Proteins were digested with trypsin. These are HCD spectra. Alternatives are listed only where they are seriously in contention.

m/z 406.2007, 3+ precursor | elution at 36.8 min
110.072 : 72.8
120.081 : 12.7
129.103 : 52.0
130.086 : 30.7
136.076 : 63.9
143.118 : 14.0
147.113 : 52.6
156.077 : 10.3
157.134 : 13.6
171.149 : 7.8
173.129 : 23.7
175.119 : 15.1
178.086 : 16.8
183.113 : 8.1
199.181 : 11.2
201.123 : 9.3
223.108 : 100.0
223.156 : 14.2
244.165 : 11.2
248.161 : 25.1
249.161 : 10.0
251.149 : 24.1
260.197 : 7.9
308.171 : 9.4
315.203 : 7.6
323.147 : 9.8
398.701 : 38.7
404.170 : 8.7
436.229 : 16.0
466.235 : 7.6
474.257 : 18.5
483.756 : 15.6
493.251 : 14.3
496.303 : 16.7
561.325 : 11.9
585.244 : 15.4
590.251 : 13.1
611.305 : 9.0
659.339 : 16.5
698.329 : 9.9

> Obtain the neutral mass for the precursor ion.
The neutral mass is 1215.580 Da, from (m/z − 1.00728) × 3.

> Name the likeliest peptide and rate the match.
SYGLHANPETK (confidence 90%)

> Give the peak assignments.
147.11 y1, 248.16 y2, 474.26 y4, 659.34 y6, 398.70 y7++, 483.76 y9++, 129.10 y1-H2O, 130.09 y1-NH3, 223.11 a2, 223.16 LH-CO internal, 251.15 LH internal, 308.17 GLH internal, 323.15 HAN internal, 436.23 LHAN internal, 110.07 imm(H), 136.08 imm(Y)